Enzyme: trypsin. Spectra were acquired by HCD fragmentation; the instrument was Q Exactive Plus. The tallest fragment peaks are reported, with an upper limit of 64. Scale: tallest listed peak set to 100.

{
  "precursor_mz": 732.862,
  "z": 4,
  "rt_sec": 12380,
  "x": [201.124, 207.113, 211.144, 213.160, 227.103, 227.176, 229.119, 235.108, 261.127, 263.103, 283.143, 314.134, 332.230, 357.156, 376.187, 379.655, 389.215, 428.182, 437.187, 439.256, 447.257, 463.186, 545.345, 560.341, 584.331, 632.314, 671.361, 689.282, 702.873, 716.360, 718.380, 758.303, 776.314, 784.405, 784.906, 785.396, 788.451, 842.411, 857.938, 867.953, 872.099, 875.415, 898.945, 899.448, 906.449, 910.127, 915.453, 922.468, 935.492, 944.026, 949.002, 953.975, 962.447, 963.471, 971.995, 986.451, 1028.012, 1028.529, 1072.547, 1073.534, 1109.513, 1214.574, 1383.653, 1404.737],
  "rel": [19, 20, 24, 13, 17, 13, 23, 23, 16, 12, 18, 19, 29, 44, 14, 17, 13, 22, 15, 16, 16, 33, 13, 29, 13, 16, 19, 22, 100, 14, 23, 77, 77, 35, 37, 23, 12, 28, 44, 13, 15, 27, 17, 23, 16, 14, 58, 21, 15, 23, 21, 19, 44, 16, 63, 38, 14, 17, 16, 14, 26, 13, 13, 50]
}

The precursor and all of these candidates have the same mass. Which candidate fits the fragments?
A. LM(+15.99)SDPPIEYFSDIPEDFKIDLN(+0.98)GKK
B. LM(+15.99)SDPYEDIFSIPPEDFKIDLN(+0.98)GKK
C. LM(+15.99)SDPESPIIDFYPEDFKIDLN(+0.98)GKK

C: LM(+15.99)SDPESPIIDFYPEDFKIDLN(+0.98)GKK. Matched ions (b and y): 8 for A, 8 for B and 17 for C.

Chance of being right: 0.98
What each peak is:
201.124: int ID-CO
211.144: int PI
227.103: int PE
227.176: int II
229.119: int ID
235.108: int DF-CO
261.127: b2
263.103: int DF
314.134: int PES
332.230: y3
376.187: int IDF
439.256: int PIID
447.257: y4
463.186: b4
560.341: y5
689.282: b6
702.873: y12^2
718.380: y18^3
758.303: b7-H2O
776.314: b7
784.405: y13^2
784.906: y13^2 iso1
788.451: y7
857.938: y14^2
906.449: y15-H2O^2
915.453: y15^2
971.995: y16^2
986.451: b9
1028.529: y17^2
1404.737: y12